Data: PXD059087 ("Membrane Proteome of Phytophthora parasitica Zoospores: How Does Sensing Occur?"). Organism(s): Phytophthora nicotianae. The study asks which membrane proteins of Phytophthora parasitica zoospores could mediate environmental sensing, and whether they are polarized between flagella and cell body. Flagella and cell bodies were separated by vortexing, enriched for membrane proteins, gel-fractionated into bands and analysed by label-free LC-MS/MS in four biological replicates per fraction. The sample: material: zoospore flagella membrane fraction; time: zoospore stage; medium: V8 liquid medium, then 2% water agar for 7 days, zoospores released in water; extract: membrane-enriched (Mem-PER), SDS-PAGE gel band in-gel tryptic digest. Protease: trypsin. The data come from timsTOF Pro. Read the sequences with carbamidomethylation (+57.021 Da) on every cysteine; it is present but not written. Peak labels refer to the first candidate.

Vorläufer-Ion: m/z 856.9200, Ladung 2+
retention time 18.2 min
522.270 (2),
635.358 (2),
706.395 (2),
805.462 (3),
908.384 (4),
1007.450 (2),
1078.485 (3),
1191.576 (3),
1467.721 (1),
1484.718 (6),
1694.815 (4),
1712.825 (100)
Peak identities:
908.384,y9
1007.450,y10 +V
1078.485,y11 +A
1191.576,y12 +L
1484.718,y15 +HGV
522.270,b5
635.358,b6 +L
706.395,b7 +A
805.462,b8 +V
1712.825,precursor
Peptide call: LDHGVLAVGYGSDN[Ammonia-loss]GQK
Estimated confidence: less likely
Alternative assignments: LDHGVLAVGYGSDNGQ[Ammonia-loss]K (less likely)
The peaks do not settle the modification site.
Observed mass: 1711.825 Da